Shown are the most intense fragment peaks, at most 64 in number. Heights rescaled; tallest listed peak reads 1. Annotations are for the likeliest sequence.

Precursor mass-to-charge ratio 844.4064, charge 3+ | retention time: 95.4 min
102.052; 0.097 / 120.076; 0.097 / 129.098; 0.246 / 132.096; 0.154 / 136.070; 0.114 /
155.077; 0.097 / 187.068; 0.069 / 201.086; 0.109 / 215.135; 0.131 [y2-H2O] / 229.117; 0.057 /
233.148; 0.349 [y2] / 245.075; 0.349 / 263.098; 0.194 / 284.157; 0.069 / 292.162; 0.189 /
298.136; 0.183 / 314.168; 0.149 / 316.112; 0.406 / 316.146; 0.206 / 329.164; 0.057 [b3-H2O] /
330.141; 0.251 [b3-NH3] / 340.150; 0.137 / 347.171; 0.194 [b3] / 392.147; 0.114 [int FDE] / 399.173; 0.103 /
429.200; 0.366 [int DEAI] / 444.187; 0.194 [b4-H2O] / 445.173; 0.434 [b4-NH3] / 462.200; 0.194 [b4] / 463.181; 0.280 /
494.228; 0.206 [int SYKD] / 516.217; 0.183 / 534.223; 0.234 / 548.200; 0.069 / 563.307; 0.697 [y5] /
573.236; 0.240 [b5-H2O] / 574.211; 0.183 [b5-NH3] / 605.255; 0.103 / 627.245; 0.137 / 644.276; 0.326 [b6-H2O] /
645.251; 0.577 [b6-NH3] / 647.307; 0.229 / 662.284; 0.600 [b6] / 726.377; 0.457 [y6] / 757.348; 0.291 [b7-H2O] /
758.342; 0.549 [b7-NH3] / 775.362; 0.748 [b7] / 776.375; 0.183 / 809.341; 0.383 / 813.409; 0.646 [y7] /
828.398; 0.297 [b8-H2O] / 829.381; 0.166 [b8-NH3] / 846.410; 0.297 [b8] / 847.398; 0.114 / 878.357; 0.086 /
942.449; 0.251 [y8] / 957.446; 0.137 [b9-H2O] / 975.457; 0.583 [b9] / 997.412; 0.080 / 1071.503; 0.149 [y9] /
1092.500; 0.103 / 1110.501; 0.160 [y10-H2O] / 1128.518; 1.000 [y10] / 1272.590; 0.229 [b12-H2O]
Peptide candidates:
#1 QAFDEAIAELDSLGEESYKDSTL (prob. 0.99)
Mods: none; Chemical formula: C109H167N25O44; Cleavages seen: 13 of 22; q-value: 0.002; Observed mass: 2530.197 Da; Termini: one end was not made by the enzyme; Order not shown by the fragments: Q1-F3, E5-A6, L10-L13, K19-S21, T22-L23

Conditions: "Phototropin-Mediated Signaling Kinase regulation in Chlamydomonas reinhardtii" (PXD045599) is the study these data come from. Species sampled: Chlamydomonas reinhardtii. Cleavage enzyme: trypsin. Acquisition was done on TripleTOF 5600.